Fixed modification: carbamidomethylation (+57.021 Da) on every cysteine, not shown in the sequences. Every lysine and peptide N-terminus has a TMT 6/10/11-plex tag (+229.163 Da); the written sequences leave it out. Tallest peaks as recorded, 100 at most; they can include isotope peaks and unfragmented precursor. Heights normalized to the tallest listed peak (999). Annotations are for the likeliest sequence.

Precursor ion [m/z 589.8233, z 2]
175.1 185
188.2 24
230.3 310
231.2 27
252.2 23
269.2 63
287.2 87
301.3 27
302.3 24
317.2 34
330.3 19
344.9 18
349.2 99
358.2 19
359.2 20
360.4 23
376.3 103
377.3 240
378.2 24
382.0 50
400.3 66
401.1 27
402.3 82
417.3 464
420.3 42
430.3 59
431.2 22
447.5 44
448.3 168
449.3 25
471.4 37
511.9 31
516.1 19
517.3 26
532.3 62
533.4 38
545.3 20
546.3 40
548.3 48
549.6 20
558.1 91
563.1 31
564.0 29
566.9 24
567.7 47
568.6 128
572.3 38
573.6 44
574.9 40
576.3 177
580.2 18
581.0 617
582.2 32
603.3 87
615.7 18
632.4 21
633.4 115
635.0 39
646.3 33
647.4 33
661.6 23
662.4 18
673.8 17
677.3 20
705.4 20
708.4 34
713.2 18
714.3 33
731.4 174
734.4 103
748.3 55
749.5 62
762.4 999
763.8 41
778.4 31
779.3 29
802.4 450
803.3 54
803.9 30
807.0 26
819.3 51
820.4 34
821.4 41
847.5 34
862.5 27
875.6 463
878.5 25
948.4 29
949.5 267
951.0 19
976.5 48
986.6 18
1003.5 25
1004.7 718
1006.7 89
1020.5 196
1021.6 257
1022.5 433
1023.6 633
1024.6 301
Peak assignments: y1 +R = 175.1; y3 +IE = 417.3; y4 +E = 546.3; y5 +G = 603.3; y6 +Q = 731.4; y7 +A = 802.4; b1 +F = 377.3; b2 +A = 448.3; b3 +Q = 576.3; b4 +G = 633.4; b5 +E = 762.4; b6 +I = 875.6; b7 +E = 1004.7; y2-NH3 = 287.2; y3-NH3 = 400.3; b2-H2O = 430.3; a1 = 349.2; a2 = 420.3; a3 = 548.3; a6 = 847.5; a7 = 976.5; p-H2O^2 = 581.0; b1+i = 378.2; b2-H2O+i = 431.2; b2+i = 449.3; y7+i = 803.3
Proposed peptide: FAQGEIER (0.99)
Chemical formula: C49[13C]4H84N13[15N]O16 | Calculated mass: 1177.6294 Da | Precursor error: +2.2 ppm | Cleavages seen: 7 of 7 | From protein: RNA-binding protein BRN1 (PAPYR_1690, A0ABQ8UYZ0) | Organism: Paratrimastix pyriformis | Residues whose order the peaks leave open: none

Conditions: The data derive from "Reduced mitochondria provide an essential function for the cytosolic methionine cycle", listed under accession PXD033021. Sample origin: Paratrimastix pyriformis. Sample conditions: material: cells; tmt channels: differential centrifugation subcellular fractions (LOPIT). Protease for the digest: trypsin. MS/MS on Orbitrap Fusion, fragmentation by CID. Expect fragment mass errors of up to 0.5 m/z.